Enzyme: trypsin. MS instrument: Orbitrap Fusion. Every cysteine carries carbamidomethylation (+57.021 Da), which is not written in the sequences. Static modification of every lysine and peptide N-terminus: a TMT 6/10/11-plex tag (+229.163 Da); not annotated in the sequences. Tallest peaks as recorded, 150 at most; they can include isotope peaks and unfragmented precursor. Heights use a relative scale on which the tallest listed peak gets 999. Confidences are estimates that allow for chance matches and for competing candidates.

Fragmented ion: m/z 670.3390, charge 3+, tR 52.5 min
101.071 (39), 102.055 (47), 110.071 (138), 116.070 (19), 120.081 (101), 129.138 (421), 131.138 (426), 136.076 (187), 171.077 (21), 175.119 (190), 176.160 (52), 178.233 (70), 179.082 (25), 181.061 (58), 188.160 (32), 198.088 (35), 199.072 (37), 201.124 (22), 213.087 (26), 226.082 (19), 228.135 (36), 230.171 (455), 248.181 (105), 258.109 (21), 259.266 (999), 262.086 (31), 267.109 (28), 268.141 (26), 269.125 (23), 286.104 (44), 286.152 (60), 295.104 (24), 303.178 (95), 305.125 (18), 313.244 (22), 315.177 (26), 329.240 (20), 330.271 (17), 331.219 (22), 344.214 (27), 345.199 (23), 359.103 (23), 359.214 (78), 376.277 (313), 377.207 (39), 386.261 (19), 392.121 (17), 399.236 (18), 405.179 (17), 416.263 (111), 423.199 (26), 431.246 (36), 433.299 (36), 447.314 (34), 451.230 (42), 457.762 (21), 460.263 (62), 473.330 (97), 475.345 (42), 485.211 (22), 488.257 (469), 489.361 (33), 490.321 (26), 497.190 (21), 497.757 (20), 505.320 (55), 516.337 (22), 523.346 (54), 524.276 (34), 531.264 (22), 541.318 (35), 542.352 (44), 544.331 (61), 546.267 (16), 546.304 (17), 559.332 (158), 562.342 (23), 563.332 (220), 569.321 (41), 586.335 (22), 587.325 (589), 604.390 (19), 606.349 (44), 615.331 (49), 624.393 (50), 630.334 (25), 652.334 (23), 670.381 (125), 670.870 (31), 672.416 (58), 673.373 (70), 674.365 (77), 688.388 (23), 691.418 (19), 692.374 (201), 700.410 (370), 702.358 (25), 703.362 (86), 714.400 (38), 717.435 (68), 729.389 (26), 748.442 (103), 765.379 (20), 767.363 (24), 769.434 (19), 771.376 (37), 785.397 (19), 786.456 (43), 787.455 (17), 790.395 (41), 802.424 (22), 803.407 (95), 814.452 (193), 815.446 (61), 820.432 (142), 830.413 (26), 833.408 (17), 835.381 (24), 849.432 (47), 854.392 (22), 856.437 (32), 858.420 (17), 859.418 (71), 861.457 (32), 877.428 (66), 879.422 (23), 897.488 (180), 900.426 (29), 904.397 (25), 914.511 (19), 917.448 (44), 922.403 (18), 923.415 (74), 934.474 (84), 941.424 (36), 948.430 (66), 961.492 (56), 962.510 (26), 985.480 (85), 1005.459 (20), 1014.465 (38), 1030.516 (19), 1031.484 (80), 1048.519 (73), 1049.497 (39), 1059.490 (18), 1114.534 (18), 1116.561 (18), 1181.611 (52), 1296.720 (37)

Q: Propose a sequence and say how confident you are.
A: EEVLNM[+15.9949]NNQEFLQR
Conf.: 99%

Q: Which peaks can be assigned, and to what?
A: 101.071 immonium Q; 102.055 immonium E; 120.081 immonium F; 129.138 reporter ion; 131.138 reporter ion; 175.119 y1; 228.135 internal LN; 230.171 whole tag; 258.109 internal QE; 262.086 internal NM[+15.9949]; 286.152 y2-NH3; 303.178 y2; 331.219 a1; 359.214 b1; 399.236 y3-NH3; 405.179 internal QEF; 416.263 y3; 460.263 a2; 488.257 b2; 546.304 y4-NH3; 559.332 a3; 563.332 y4; 587.325 b3; 672.416 a4; 674.365 y5-H2O; 692.374 y5; 700.410 b4; 786.456 a5; 787.455 a5 isotope; 802.424 y6-H2O; 803.407 y6-NH3; 814.452 b5; 820.432 y6; 897.488 b6-CH4SO; 917.448 y7-NH3; 934.474 y7; 961.492 b6; 1030.516 y8-H2O; 1031.484 y8-NH3; 1048.519 y8